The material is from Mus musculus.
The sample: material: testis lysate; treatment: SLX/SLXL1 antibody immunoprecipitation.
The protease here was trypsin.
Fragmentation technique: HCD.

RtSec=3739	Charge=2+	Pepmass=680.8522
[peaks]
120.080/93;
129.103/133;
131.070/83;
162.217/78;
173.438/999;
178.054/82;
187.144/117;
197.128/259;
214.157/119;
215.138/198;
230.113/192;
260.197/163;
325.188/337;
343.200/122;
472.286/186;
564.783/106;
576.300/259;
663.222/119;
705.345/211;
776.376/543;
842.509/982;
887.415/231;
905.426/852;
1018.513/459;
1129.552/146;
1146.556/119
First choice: LTQIEAENSDLK
Confidence: firm
Monoisotopic mass: 1359.6882 Da
Mass error: +1.2 ppm
Explained intensity: 62%
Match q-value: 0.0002
Protein match: Coiled-coil domain-containing protein 18 (Ccdc18, Q640L5)
Order not shown by the fragments: L1-T2, N8-D10, L11-K12
Ions assigned: y1-H2O = 129.103; a2 = 187.144; b2-H2O = 197.128; b2 = 215.138; internal-TQ = 230.113; y2 = 260.197; b3-H2O = 325.188; b3 = 343.200; y10-H2O 2+ = 564.783; y5 = 576.300; y6 = 705.345; y7 = 776.376; y8-H2O = 887.415; y8 = 905.426; y9 = 1018.513; y10-NH3 = 1129.552; y10 = 1146.556